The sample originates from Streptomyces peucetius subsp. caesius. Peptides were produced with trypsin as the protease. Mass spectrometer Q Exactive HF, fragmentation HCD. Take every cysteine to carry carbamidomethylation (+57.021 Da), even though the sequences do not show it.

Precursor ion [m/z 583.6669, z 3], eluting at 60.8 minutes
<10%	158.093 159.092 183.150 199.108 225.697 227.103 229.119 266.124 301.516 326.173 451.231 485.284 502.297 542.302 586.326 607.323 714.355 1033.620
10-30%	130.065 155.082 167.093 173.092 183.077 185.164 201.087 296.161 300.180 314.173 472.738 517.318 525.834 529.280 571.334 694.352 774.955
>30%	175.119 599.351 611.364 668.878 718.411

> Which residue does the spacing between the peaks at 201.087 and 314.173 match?
Here the gap is 113.086, a match for leucine or isoleucine (L/I) with its residue mass of 113.084.

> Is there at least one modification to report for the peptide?
None.

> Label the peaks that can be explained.
  175.119 y1
  571.334 y4
  525.834 y8++
  611.364 y10++
  668.878 y11++
  718.411 y12++
  774.955 y13++
  201.087 b2
  314.173 b3
  158.093 y1-NH3
  517.318 y8-NH3++
  183.077 b2-H2O
  296.161 b3-H2O
  173.092 a2
  159.092 immonium W

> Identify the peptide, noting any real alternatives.
EALVDGNPIRIPWIR
Est. probability: 0.99
Alternatives: nothing close

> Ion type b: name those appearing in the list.
b2 and b3.

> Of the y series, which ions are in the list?
y1, y4, y8, y10, y11, y12 and y13.

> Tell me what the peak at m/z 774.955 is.
Peak m/z 774.955 -> y13++: the last 13 residues (LVDGNPIRIPWIR), charge 2+.

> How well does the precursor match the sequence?
Calculation gives m/z 583.6651, hence an error of +3.2 ppm.